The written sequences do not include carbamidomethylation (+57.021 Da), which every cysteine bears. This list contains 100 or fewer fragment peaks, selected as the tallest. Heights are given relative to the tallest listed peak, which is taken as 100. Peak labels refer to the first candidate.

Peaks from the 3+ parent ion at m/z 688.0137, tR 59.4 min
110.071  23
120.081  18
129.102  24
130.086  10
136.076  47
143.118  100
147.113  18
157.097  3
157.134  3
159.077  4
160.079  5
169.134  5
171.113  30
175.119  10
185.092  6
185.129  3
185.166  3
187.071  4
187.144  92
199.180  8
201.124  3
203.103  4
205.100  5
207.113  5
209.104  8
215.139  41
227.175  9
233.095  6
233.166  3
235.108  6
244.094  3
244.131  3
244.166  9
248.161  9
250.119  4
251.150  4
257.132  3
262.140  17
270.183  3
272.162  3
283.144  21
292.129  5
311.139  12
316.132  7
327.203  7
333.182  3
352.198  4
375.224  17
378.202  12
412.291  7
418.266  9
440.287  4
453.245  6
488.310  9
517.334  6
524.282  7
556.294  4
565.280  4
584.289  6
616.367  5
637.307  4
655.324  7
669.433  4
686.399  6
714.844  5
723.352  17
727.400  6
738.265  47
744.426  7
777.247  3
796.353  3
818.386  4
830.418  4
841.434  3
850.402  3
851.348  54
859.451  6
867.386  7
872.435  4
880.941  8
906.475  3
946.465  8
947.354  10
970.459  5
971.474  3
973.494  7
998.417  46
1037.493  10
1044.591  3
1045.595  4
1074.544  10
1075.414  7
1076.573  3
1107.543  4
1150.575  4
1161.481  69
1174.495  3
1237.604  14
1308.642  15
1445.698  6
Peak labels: {"y1": 147.113, "y2": 262.140, "y3": 375.224, "y4": 488.310, "y5": 616.367, "y6": 744.426, "y7": 859.451, "y8": 973.494, "y9": 1074.544, "y10": 1237.604, "y11": 1308.642, "y12": 1445.698, "y12(2+)": 723.352, "y14(2+)": 830.418, "y15(2+)": 880.941, "y16(2+)": 946.465, "b2": 171.113, "y1-18": 129.102, "y1-17": 130.086, "y2-18": 244.131, "y6-17": 727.400, "y7-18": 841.434, "y15-17(2+)": 872.435, "a2": 143.118, "TIH internal": 352.198, "TTIH internal": 453.245, "immonium H": 110.071, "immonium Y": 136.076}
Match: GLMTTIHAYTNDQQILDK 0.99
Modifications: none
Cleavages seen: 15 of 17
Residues the ladder does not order: G1-L2, T5-I6

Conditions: Peptides were produced with trypsin as the protease. Mass spectrometer Orbitrap Exploris 480, fragmentation HCD.